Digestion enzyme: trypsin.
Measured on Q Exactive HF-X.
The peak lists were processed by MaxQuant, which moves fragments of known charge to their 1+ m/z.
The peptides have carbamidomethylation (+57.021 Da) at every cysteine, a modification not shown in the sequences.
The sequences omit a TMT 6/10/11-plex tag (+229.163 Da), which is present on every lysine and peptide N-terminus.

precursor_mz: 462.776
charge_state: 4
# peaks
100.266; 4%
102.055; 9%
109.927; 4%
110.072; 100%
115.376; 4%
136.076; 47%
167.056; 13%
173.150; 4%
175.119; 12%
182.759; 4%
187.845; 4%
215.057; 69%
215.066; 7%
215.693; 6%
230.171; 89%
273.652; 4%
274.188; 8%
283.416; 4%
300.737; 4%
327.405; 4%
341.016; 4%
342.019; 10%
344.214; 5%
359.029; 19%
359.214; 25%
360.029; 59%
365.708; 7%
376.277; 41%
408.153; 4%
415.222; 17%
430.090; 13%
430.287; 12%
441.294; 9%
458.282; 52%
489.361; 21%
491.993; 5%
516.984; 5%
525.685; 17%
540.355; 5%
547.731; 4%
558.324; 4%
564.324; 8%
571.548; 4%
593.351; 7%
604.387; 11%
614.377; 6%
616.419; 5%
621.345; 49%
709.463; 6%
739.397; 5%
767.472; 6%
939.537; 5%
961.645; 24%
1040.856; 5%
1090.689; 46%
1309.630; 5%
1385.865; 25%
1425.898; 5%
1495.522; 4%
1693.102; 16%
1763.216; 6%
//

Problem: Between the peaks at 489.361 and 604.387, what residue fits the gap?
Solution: The spacing comes out at 115.026. That corresponds to aspartate (D), residue mass 115.027.

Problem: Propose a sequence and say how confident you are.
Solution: EVYHEKDIK
Assignment confidence: 0.99

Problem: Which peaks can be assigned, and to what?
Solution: 102.06 [imm(E)], 110.07 [imm(H)], 136.08 [imm(Y)], 230.17 [tag ion], 359.21 [b1], 376.28 [y1], 430.29 [a2], 458.28 [b2], 489.36 [y2], 593.35 [a3], 604.39 [y3], 614.38 [y6^2+], 621.35 [b3], 739.40 [HEKD internal], 961.65 [y4], 1090.69 [y5]